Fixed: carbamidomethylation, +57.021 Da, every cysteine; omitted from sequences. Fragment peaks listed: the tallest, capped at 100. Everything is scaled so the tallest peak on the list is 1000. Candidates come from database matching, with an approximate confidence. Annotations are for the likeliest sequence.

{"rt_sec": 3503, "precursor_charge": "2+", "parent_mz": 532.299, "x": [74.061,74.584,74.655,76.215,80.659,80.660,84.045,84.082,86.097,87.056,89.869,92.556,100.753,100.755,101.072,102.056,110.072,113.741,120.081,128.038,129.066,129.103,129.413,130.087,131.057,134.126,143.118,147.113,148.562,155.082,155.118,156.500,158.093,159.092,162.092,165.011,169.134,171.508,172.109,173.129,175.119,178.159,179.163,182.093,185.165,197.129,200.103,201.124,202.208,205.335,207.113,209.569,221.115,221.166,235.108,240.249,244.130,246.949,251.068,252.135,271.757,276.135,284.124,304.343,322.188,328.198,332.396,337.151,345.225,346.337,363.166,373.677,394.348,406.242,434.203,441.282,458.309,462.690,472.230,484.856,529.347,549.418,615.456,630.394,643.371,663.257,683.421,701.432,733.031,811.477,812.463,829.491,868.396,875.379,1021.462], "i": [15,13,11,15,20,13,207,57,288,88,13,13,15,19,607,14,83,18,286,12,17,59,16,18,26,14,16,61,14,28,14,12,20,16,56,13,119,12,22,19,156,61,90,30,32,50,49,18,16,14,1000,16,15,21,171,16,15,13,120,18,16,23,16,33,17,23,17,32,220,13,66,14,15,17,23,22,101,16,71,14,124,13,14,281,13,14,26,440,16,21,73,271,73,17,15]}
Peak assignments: y1 175.12, y3 345.23, y4 458.31, y5 529.35, y6 630.39, y7 701.43, y8 829.49, b2 235.11, b3 363.17, b4 434.20, y1-NH3 158.09, y3-NH3 328.20, y4-NH3 441.28, y7-H2O 683.42, y8-H2O 811.48, y8-NH3 812.46, y8-H2O^2 406.24, a2 207.11, int. QA-CO 172.11, int. QA 200.10, int. ATA 244.13, int. FQ 276.14, immonium T 74.06, immonium Q-NH3 84.05, immonium L/I 86.10, immonium Q 101.07, immonium F 120.08
Proposed sequence: SFQATAIGIR - 99%
Elemental formula: C47H78N14O14
Share of listed intensity explained: 70%
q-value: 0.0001

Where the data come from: Digestion protease: trypsin. Which instrument? Q Exactive.